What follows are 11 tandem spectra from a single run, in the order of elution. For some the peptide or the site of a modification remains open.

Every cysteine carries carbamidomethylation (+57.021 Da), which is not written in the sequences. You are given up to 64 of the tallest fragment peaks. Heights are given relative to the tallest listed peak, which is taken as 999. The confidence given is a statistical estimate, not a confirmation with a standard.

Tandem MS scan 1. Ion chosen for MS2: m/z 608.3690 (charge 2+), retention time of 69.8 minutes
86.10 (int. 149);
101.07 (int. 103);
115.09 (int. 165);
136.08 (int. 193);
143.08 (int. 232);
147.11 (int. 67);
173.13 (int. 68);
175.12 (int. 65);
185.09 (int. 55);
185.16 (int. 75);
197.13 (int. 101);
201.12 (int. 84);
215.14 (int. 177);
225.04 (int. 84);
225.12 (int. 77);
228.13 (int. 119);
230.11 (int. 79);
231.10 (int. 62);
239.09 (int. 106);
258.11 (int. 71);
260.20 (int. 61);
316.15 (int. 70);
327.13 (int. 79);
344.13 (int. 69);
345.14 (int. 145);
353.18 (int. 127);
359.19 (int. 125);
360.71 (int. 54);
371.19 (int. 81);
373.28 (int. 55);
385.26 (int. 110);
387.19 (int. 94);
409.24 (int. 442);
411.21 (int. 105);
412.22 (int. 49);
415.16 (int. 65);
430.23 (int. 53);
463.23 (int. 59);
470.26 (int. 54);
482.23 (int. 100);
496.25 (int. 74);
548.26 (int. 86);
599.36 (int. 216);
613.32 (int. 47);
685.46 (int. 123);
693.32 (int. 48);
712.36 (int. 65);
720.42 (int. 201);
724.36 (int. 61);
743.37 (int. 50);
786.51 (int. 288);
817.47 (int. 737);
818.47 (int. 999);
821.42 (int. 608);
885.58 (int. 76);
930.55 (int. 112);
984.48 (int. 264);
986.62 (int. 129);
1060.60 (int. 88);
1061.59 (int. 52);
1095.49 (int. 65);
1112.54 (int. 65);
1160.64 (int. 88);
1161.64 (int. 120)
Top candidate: QTTVTAQILLK [good]
Elemental formula: C54H98N14O17
Share of listed intensity explained: 17%
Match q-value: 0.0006
Neutral mass: 1214.723 Da
Termini: one end was not made by the enzyme
Peaks accounted for:
786.51,y7
599.36,p-18^2
86.10,imm(L/I)
986.62,y9
685.46,y6
101.07,a1
230.11,b2
885.58,y8
147.11,y1
712.36,b7-18
260.20,y2
373.28,y3
430.23,b4
412.22,b4-18

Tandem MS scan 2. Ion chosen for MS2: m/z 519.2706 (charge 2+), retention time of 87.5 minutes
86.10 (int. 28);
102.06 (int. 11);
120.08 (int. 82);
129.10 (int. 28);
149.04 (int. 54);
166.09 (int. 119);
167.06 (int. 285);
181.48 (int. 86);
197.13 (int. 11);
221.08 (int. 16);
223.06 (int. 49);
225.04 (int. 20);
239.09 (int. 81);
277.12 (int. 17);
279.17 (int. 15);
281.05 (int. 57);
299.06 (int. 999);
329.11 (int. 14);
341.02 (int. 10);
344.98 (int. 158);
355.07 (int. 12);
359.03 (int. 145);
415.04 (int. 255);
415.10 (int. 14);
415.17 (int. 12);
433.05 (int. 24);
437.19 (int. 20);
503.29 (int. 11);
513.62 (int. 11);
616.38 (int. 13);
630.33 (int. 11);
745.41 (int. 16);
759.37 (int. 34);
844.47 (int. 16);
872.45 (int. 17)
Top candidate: LKDCIELF [tentative]
Neutral mass: 1036.527 Da
Peaks accounted for:
166.09,y1
120.08,imm(F)
759.37,b6
86.10,imm(L/I)
872.45,b7
279.17,y2
630.33,b5
102.06,imm(E)

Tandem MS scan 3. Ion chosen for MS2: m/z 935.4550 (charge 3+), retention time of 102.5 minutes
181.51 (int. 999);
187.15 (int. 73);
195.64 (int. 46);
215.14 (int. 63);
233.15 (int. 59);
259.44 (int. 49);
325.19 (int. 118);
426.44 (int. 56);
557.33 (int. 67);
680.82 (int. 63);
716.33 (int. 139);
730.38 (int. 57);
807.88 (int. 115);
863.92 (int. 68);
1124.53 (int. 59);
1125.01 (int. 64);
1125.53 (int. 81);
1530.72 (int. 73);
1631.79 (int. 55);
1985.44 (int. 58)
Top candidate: LSQTSNVDKEEEAVTIEMNEPVQLT [good]
Elemental formula: C117H194N30O47S
Share of listed intensity explained: 40%
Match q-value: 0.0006
Neutral mass: 2803.343 Da
Termini: one end was not made by the enzyme
Peaks accounted for:
716.33,b13^2
325.19,int. PVQ
807.88,b15-17^2
1530.72,b14
863.92,b16-18^2
557.33,y5
680.82,b12^2
215.14,y2-18
233.15,y2
1124.53,b20^2
730.38,b7
1631.79,b15

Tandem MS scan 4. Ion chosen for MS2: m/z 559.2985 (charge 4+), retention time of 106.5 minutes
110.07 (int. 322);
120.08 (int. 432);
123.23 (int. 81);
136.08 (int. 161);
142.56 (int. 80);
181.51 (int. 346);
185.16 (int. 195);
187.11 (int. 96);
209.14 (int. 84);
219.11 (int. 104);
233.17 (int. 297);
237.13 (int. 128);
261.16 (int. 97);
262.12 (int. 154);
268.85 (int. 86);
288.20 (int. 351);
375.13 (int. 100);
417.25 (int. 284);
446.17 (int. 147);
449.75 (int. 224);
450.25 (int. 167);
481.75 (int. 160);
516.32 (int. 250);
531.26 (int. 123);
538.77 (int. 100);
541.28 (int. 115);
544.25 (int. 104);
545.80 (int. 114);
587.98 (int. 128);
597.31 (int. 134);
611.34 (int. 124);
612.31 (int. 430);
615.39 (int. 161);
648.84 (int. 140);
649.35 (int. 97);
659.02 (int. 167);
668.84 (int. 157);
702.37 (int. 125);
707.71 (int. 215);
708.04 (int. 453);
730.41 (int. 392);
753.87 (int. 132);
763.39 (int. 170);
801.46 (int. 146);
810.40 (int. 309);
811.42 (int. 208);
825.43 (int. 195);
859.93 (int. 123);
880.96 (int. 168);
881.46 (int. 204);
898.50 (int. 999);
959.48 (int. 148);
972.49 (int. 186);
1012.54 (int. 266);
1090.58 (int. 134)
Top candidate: IFNVHVIDFHNPADVVEIR [firm]
Elemental formula: C103H156N28O28
Share of listed intensity explained: 58%
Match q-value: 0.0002
Neutral mass: 2233.165 Da
Termini: one end was not made by the enzyme
Peaks accounted for:
898.50,y8
708.04,y18^3 M+1
120.08,imm(F)
730.41,y6
288.20,y2
110.07,imm(H)
810.40,b14^2
233.17,a2
417.25,y3
1012.54,y9
516.32,y4
449.75,y8^2
707.71,y18^3
881.46,y8-17
880.96,y15^2
450.25,int. NVHV
615.39,y5
668.84,b11^2
262.12,int. FN
801.46,y7
648.84,y11^2
611.34,b5
859.93,b15^2
261.16,b2

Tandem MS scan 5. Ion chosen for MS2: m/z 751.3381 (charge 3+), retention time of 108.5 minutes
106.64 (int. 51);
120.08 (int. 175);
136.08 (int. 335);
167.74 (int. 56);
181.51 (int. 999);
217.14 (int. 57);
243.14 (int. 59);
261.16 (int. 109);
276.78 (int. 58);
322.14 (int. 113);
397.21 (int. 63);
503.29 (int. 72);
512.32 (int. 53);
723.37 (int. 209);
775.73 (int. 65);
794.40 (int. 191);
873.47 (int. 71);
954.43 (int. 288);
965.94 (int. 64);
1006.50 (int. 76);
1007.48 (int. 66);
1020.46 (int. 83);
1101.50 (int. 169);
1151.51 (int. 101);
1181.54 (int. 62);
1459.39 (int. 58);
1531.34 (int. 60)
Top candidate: SAYPGQITSN[+0.9840]MFCAGYLEGGK [fair]; alternatively SAYPGQ[+0.9840]ITSNMFCAGYLEGGK [speculative]
Same sequence; the site is what is uncertain.
Neutral mass: 2250.992 Da
Peaks accounted for under the best match:
136.08,imm(Y)
954.43,y9
723.37,y7
794.40,y8
120.08,imm(F)
1101.50,y10
322.14,b3
261.16,y3
1151.51,b11
1020.46,b10
503.29,y5
965.94,y18^2
243.14,y5-18^2

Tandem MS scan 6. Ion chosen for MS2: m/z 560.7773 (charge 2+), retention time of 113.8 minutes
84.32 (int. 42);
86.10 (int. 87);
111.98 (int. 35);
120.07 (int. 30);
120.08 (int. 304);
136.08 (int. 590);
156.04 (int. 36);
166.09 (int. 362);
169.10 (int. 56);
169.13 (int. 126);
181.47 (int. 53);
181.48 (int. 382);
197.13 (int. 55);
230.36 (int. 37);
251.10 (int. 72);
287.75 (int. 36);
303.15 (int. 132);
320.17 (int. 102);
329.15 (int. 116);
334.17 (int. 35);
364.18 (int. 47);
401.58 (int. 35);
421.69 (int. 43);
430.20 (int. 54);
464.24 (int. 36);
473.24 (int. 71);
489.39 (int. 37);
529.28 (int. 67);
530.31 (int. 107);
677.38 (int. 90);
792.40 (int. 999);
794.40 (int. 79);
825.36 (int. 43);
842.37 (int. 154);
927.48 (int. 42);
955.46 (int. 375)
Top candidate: YRPLFDYF [firm]
Elemental formula: C57H73N11O13
Share of listed intensity explained: 67%
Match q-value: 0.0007
Neutral mass: 1119.540 Da
Termini: one end was not made by the enzyme
Peaks accounted for:
792.40,b6
136.08,imm(Y)
955.46,b7
166.09,y1
120.08,imm(F)
303.15,b2-17
329.15,y2
530.31,b4
320.17,b2
677.38,b5
86.10,imm(L/I)
473.24,int. PLFD

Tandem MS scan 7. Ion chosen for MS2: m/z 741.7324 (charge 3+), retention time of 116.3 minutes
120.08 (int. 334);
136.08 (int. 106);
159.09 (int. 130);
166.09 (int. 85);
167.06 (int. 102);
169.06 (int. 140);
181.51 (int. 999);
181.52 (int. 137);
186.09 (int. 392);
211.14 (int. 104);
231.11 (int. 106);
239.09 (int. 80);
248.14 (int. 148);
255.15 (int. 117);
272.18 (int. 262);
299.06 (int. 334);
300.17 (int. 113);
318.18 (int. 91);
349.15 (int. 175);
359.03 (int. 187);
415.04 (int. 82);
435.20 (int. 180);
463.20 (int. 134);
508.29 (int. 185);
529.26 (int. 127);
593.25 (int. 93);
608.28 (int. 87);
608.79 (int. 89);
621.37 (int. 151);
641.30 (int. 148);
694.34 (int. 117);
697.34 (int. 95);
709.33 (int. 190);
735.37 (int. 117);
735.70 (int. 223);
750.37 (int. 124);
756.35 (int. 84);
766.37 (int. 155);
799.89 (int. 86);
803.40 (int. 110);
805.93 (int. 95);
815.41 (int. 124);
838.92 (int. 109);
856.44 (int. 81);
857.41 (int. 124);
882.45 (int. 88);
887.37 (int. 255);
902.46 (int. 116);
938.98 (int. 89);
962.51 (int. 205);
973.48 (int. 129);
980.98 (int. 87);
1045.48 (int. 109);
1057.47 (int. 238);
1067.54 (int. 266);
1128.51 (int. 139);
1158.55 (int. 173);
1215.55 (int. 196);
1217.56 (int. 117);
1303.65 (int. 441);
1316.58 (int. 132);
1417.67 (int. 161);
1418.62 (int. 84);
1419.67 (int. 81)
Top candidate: WLLVTGHIPTEEQVSWLSK [tentative]
Neutral mass: 2222.175 Da
Peaks accounted for:
1303.65,y11
272.18,a2
962.51,y17^2
159.09,imm(W)
300.17,b2
938.98,b16^2
856.44,y15^2

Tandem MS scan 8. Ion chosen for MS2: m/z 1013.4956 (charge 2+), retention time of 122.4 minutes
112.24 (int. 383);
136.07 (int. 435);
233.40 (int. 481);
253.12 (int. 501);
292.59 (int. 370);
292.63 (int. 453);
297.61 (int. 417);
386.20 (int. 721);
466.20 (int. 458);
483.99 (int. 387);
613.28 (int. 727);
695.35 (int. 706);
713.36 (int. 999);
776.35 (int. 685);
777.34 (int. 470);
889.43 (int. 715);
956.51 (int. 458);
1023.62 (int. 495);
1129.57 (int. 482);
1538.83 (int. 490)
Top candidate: EKQPMVPESLADYITAAY [tentative]
Neutral mass: 2024.977 Da
Peaks accounted for:
713.36,b6
613.28,int. PESLAD
386.20,b3
695.35,b6-18
253.12,y2
136.07,imm(Y)

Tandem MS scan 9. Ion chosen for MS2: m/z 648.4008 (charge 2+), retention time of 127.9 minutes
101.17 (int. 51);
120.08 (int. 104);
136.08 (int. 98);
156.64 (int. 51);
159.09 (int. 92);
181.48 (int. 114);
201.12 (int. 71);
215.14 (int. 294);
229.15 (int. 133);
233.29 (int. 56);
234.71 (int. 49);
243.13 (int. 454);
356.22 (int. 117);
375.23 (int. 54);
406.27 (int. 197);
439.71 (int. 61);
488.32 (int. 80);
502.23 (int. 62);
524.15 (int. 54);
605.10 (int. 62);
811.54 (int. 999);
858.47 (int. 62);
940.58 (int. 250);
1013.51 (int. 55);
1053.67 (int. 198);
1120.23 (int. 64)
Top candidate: ELLEPLLSIIR [good]
Elemental formula: C60H106N14O17
Share of listed intensity explained: 69%
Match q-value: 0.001
Neutral mass: 1294.787 Da
Termini: one end was not made by the enzyme
Peaks accounted for:
811.54,y7
243.13,b2
215.14,a2
940.58,y8
1053.67,y9
406.27,y7^2
356.22,b3
488.32,y4
201.12,int. LS

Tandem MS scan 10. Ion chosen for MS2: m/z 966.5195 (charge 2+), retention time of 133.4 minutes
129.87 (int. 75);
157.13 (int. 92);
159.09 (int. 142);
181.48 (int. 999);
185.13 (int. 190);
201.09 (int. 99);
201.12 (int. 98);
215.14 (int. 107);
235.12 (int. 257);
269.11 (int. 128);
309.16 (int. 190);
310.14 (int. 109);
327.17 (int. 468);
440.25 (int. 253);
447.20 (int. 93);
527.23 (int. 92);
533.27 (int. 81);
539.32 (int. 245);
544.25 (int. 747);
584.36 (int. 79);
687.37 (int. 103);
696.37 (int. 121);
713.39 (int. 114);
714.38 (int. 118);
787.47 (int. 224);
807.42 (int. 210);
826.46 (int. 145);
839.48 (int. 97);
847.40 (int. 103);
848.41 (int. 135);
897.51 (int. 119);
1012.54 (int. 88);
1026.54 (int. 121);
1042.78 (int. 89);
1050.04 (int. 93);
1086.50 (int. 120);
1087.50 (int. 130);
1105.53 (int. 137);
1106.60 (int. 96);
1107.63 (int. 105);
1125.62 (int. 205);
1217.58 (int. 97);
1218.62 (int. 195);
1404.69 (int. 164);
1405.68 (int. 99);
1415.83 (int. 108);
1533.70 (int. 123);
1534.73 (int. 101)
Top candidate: EALAQTVLAEVPTQLVSY [good]
Elemental formula: C87H142N20O29
Share of listed intensity explained: 14%
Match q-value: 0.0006
Neutral mass: 1931.024 Da
Termini: one end was not made by the enzyme
Peaks accounted for:
807.42,y7
1125.62,b11
826.46,b8
269.11,y2
1026.54,b10
897.51,b9
713.39,b7
201.09,b2

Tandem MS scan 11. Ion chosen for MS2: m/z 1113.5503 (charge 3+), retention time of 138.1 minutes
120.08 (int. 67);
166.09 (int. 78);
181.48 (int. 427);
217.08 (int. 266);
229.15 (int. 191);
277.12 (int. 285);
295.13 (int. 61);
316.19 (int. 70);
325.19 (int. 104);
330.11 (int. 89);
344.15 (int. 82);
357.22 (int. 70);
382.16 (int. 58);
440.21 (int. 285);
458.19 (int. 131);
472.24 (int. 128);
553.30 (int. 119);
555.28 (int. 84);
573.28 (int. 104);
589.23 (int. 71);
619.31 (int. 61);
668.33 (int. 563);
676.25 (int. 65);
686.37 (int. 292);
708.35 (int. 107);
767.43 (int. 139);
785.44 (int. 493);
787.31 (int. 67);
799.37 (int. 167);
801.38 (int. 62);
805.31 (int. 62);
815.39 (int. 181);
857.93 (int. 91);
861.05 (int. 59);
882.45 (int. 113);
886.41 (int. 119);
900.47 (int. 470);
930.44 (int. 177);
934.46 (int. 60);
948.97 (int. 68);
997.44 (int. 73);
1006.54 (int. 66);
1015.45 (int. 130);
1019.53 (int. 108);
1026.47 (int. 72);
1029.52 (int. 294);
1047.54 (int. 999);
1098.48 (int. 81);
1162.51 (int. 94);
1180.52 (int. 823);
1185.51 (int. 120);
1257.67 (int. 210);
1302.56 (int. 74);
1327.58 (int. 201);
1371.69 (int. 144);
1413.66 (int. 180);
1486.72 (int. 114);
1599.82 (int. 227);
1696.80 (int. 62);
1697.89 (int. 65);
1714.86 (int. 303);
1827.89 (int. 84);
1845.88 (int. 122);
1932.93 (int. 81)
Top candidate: DKLDTLVDFPINDLDM[+15.9949]SEFLINPNAGPCR with an M+3 precursor [fair]; alternatively DKLDTLVDFPINDLDM[+15.9949]SEFLIN[+0.9840]PNAGPCR with an M+2 precursor [speculative]
The extra dalton could be deamidation or an isotope peak.
Neutral mass: 3337.629 Da (M+3 peak)
Peaks accounted for under the best match:
1047.54,b9
785.44,b7
900.47,b8
1714.86,b15
1029.52,b9-18
686.37,b6
440.21,int. PIND
1599.82,b14
1257.67,b11
767.43,b7-18
458.19,int. NDLD
472.24,b4
553.30,int. PINDL
1486.72,b13
882.45,b8-18
573.28,b5
325.19,int. PIN
857.93,b15^2
555.28,b5-18
344.15,int. DLD
357.22,b3
120.08,imm(F)

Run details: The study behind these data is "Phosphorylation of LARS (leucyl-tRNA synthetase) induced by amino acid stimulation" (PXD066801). The biological material was derived from Homo sapiens. Recorded for this sample: strain: HEK293T; material: cells; genotype: overexpression of FLAG-tagged LARS; extract: anti-FLAG affinity purification, in-gel digest of LARS band. Peptides were generated by digestion with trypsin. Data were collected on Orbitrap Eclipse.